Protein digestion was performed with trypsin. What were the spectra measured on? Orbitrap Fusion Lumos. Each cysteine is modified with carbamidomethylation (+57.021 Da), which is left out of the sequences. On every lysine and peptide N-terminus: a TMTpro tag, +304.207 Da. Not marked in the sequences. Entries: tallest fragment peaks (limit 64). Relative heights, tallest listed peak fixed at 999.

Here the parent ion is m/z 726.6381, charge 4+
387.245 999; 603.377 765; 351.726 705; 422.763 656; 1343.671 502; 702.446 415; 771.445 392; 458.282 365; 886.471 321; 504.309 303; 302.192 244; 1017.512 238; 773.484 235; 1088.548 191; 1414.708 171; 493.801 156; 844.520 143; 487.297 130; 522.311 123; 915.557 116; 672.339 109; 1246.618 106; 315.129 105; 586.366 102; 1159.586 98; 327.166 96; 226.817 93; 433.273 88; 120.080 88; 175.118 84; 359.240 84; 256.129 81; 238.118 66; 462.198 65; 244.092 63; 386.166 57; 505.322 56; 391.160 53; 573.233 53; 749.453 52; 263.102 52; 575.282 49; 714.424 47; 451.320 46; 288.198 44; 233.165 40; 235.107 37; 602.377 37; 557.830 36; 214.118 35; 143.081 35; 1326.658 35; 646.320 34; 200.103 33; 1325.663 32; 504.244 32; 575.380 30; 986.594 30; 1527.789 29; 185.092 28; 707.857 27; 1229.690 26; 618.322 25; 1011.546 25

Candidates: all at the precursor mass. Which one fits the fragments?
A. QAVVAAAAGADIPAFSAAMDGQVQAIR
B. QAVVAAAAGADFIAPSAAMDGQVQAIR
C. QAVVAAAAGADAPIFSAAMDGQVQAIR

Answer: B
Matches (b and y ions) = 21 for A, 24 for B and 21 for C.

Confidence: 0.99
Explained peaks: 603.377 (b3), 1343.671 (y13), 702.446 (b4), 771.445 (y7), 886.471 (y8), 504.309 (b2), 1017.512 (y9), 773.484 (b5), 1088.548 (y10), 1414.708 (y14), 844.520 (b6), 487.297 (y4), 915.557 (b7), 672.339 (y13^2+), 1246.618 (y12), 315.129 (AGAD internal), 586.366 (y5), 1159.586 (y11), 327.166 (APSA internal), 433.273 (b1), 120.080 (Imm-F), 175.118 (y1), 359.240 (y3), 256.129 (APS internal), 238.118 (APS-H2O internal), 244.092 (GAD internal), 391.160 (GADF internal), 573.233 (PSAAMD internal), 263.102 (DF internal), 714.424 (y6), 235.107 (DF-CO internal), 214.118 (AAA internal), 143.081 (AA internal), 1326.658 (y13-H2O M+1), 200.103 (QA internal), 1325.663 (y13-H2O), 575.380 (a3), 986.594 (b8), 1527.789 (y15), 185.092 (PS internal), 707.857 (y14^2+)